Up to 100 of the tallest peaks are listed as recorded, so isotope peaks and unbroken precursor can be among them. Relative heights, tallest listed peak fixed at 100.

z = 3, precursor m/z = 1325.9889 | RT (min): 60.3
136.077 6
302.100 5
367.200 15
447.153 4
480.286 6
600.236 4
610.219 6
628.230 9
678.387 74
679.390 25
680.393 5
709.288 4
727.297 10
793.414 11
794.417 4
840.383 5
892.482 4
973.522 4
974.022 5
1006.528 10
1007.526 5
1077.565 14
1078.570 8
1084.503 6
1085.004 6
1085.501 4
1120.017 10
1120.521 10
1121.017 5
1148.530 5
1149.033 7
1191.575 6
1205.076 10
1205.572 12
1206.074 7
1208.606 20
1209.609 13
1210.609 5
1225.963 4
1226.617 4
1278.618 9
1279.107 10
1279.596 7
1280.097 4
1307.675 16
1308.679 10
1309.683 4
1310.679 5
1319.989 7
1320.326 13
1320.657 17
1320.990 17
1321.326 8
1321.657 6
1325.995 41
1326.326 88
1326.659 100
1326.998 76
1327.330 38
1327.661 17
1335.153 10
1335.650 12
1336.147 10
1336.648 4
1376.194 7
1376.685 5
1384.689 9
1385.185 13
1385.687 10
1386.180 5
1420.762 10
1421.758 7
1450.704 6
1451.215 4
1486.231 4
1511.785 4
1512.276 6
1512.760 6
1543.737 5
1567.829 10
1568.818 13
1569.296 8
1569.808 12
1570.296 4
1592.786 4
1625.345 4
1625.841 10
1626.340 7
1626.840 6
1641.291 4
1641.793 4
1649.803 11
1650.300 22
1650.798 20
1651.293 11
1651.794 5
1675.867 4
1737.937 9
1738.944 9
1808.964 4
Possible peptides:
- EGDYYVLNGSKMWISSAEHAGLFLVMANVDPTIGYK - confident
Modifications: none
Monoisotopic mass: 3974.9223 Da
Share of listed intensity explained: 83%
Protein match: Short/branched chain specific acyl-CoA dehydrogenase, mitochondrial (ACADSB, P45954)
Position in protein: 195-230
Protein's organism: Homo sapiens
Stretches of unproven order: E1-D3, G9-E18, P31-T32, G34-K36
Labelled peaks: 136.08 (Y immonium), 302.10 (b3+), 367.20 (y3+), 447.15 (b4-H2O+), 480.29 (y4+), 600.24 (a5+), 610.22 (b5-H2O+), 628.23 (b5+), 678.39 (y6+), 679.39 (y6+ M+1), 680.39 (y6+ M+2), 709.29 (b6-H2O+), 727.30 (b6+), 793.41 (y7+), 794.42 (y7+ M+1), 840.38 (b7+), 892.48 (y8+), 973.52 (y18++), 974.02 (y18++ M+1), 1006.53 (y9+), 1007.53 (y9+ M+1), 1077.57 (y10+), 1078.57 (y10+ M+1), 1084.50 (b19++), 1085.00 (b19++ M+1), 1085.50 (b19++ M+2), 1120.02 (b20++), 1120.52 (b20++ M+1), 1121.02 (b20++ M+2), 1148.53 (b21++), 1149.03 (b21++ M+1), 1205.08 (b22++), 1205.57 (b22++ M+1), 1206.07 (b22++ M+2), 1208.61 (y11+), 1209.61 (y11+ M+1), 1210.61 (y11+ M+2), 1278.62 (b23++), 1307.68 (y12+), 1308.68 (y12+ M+1), 1309.68 (y12+ M+2), 1310.68 (y12+ M+3), 1319.99 (prec-H2O+++), 1320.33 (prec-H2O+++ M+1), 1320.66 (prec-H2O+++ M+2), 1320.99 (prec-H2O+++ M+3), 1326.00 (prec+++), 1326.33 (prec+++ M+1), 1326.66 (prec+++ M+2), 1327.00 (prec+++ M+3), 1335.15 (b24++), 1335.65 (b24++ M+1), 1336.15 (b24++ M+2), 1336.65 (b24++ M+3), 1384.69 (b25++), 1385.19 (b25++ M+1), 1385.69 (b25++ M+2), 1386.18 (b25++ M+3), 1420.76 (y13+), 1421.76 (y13+ M+1), 1511.79 (y28++), 1512.28 (y28++ M+1), 1567.83 (y14+), 1625.35 (y30++), 1625.84 (y30++ M+1), 1626.34 (y30++ M+2), 1626.84 (y30++ M+3), 1649.80 (b30++), 1650.30 (b30++ M+1), 1650.80 (b30++ M+2), 1651.29 (b30++ M+3), 1737.94 (y16+), 1738.94 (y16+ M+1), 1808.96 (y17+)

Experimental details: The sample was obtained from Homo sapiens. The protease here was trypsin. The technique used to fragment the peptides was HCD.